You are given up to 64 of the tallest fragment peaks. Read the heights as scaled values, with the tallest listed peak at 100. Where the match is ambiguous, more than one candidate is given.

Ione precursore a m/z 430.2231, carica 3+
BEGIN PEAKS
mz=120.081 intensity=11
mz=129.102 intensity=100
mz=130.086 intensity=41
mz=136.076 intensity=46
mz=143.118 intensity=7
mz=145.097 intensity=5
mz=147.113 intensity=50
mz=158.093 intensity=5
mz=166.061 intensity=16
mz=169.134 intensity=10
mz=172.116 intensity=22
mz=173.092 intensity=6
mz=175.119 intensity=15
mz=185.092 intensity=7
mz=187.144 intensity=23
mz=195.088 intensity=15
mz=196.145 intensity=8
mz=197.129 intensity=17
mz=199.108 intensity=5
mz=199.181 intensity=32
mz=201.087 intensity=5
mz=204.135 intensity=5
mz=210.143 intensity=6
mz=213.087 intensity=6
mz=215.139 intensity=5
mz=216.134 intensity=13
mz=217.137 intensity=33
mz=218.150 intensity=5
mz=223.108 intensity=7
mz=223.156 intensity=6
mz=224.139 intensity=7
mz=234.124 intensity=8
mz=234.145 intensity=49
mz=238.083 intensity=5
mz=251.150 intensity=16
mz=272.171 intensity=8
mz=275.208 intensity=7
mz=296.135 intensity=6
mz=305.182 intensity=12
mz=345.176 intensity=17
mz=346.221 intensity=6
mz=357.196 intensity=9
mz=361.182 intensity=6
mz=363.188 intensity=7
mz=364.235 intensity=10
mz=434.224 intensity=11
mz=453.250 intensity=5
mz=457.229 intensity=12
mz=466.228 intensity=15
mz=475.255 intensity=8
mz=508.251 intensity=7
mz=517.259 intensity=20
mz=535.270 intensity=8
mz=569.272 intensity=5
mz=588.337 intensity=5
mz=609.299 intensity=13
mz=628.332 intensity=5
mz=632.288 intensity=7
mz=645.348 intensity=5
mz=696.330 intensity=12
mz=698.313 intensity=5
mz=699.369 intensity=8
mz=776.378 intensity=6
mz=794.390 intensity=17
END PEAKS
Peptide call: MLIHGTTTAESK, 99%
Modifications: none | Chemical formula: C54H93N15O19S | Mass error: -1.4 ppm | Backbone bonds with an ion: 7 of 11 | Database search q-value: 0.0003 | Protein match: Imidazolonepropionase (hutI, Q73RN8) | Residues: 128-139 | Species: Treponema denticola | Measured neutral mass: 1287.647 Da | Order not shown by the fragments: M1-I3, G5-T7
Peak assignments:
129.102 → y1-H2O
130.086 → y1-NH3
147.113 → y1
173.092 → y3-H2O²⁺
216.134 → y2-H2O
217.137 → a2
234.145 → y2
296.135 → int(HGT)
345.176 → y3-H2O
363.188 → y3
364.235 → int(LIH)
434.224 → y4
466.228 → y9²⁺
517.259 → y5-H2O
535.270 → y5
776.378 → y8-H2O
794.390 → y8

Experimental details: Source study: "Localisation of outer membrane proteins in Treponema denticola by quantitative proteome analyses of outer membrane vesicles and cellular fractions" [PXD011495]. The sample was sourced from Treponema denticola ATCC 35405. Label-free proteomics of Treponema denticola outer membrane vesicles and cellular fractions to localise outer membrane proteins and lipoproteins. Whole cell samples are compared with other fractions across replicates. Conditions of this sample: strain: ATCC 35405. Proteins were digested with trypsin. Spectra were recorded on Q Exactive using HCD fragmentation.